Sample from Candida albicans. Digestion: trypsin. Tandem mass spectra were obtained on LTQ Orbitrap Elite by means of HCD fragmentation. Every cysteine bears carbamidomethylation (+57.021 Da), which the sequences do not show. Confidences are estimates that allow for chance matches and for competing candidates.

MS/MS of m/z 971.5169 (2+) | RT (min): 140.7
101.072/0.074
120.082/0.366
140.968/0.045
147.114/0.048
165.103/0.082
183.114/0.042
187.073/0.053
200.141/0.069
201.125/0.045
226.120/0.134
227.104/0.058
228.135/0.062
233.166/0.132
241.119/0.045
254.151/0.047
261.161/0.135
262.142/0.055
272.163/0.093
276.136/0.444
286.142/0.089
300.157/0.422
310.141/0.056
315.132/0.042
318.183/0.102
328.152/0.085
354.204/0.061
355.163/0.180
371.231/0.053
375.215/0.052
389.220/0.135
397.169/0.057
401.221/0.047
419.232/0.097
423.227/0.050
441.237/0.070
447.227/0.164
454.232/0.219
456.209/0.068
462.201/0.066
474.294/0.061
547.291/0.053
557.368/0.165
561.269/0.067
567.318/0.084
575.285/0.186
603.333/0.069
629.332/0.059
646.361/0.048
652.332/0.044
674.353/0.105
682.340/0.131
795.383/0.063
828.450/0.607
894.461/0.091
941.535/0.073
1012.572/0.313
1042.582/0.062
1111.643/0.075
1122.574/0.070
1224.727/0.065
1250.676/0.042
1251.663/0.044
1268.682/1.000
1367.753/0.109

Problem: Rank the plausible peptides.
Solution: ADIFQVPETLPQEVLDK, 0.99

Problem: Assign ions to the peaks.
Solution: imm Q 101.072, imm F 120.082, y1 147.114, b2 187.073, int. QV-CO 200.141, int. PQ 226.120, int. PE 227.104, int. QV 228.135, int. IF-CO 233.166, int. IF 261.161, y2 262.142, a3 272.163, int. FQ 276.136, b3 300.157, int. PET-H2O 310.141, int. PET 328.152, int. PQE 355.163, int. IFQ 389.220, a4 419.232, int. PETL 441.237, b4 447.227, int. QVPE 454.232, y4 474.294, a5 547.291, int. PQEVL 567.318, b5 575.285, y5 603.333, a6 646.361, b6 674.353, int. PQEVLD 682.340, y7 828.450, y8 941.535, y9 1042.582, y11-H2O 1250.676, y11-NH3 1251.663, y11 1268.682, y12 1367.753

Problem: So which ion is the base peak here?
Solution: Assignment for m/z 1268.682: y11, i.e. the last 11 residues (PETLPQEVLDK), charge 1+.

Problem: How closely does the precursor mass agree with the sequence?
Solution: The expected m/z is 971.5120, making the error +5.0 ppm.

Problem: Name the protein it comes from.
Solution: NAD(P)H quinone oxidoreductase YCP4 (YCP4, A0A1D8PT03), residues 32 to 48.

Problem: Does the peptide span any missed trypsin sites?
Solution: None.